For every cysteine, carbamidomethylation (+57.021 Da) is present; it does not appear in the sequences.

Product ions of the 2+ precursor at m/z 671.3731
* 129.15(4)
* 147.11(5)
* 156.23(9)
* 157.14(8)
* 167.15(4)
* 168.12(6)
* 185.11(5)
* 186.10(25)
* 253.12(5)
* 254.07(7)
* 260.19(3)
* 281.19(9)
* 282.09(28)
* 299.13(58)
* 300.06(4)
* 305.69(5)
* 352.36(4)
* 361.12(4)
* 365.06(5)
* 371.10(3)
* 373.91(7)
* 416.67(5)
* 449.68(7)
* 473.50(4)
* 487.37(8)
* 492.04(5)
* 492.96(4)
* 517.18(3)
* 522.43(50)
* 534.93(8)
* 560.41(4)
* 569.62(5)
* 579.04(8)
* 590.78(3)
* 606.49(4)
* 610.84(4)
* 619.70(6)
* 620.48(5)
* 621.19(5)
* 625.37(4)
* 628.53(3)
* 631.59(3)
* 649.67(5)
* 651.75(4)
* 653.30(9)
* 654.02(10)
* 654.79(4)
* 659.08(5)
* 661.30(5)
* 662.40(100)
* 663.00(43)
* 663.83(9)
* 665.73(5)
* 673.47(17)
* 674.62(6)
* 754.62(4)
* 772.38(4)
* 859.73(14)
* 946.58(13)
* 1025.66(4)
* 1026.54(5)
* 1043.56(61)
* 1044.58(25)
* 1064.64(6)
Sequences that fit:
1. QGLPSSVGENLLK, probability 0.99
Chemical formula: C58H100N16O20; Monoisotopic mass: 1340.7300 Da; Share of listed intensity explained: 62%; Backbone bonds with an ion: 7 of 12; From protein: Alpha-2-macroglobulin family protein (KEC54_08140, A0AAX3WL24); Species: Methylorubrum extorquens; Neutral mass: 1340.732 Da; Order not shown by the fragments: Q1-G2, S5-V7, G8-E9, N10-L11
Interpreted peaks: 129.15 -> y_1-H2O | 147.11 -> y_1 | 168.12 -> b_2-H2O | 186.10 -> b_2 | 260.19 -> y_2 | 281.19 -> b_3-H2O | 282.09 -> b_3-NH3 | 299.13 -> b_3 | 487.37 -> y_4 | 522.43 -> y_10^2+ | 579.04 -> y_11^2+ | 662.40 -> precursor-H2O^2+ | 673.47 -> y_6 | 674.62 -> y_6 M+1 | 946.58 -> y_9 | 1025.66 -> y_10-H2O | 1026.54 -> y_10-NH3 | 1043.56 -> y_10 | 1044.58 -> y_10 M+1 | 1064.64 -> b_11-H2O

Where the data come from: organism=Methylorubrum extorquens PA1. Experimental condition: strain: PA1; material: bacterial cells; setting: in planta (Arabidopsis thaliana phyllosphere). The protein sample was treated with trypsin for digestion. Instrument = Orbitrap Fusion; fragmentation = HCD. The fragment scans are low resolution (about ±0.5 m/z).